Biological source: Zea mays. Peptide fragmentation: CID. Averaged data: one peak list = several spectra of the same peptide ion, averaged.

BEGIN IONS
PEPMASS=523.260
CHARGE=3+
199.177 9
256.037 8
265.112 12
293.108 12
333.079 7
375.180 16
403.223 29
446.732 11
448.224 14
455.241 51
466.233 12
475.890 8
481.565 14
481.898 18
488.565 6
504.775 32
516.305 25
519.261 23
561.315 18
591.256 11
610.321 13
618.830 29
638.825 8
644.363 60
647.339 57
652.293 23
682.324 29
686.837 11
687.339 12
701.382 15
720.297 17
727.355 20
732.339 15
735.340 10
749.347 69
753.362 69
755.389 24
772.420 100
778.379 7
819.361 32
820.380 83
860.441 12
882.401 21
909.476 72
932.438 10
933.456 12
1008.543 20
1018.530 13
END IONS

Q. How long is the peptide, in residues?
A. Number of residues: 13.

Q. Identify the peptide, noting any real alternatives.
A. NC[+57.0215]GDIVHQQIVER
Match probability: 99%

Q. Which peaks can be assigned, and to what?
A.
m/z 403.22: y3
m/z 516.31: y4
m/z 644.36: y5
m/z 772.42: y6
m/z 909.48: y7
m/z 455.24: y7^2
m/z 1008.54: y8
m/z 504.78: y8^2
m/z 561.32: y9^2
m/z 618.83: y10^2
m/z 647.34: y11^2
m/z 727.36: y12^2
m/z 755.39: y6-17
m/z 446.73: y7-17^2
m/z 610.32: y10-17^2
m/z 638.83: y11-17^2
m/z 333.08: int. C[+57.0215]GD

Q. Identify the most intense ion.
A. The annotation at m/z 772.420 is y6, which stands for the last 6 residues (QQIVER), charge 1+.

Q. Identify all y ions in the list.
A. y3, y4, y5, y6, y7, y8, y9, y10, y11 and y12.

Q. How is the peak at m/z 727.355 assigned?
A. The ion at m/z 727.355 is y12^2, corresponding to the last 12 residues (CGDIVHQQIVER), charge 2+.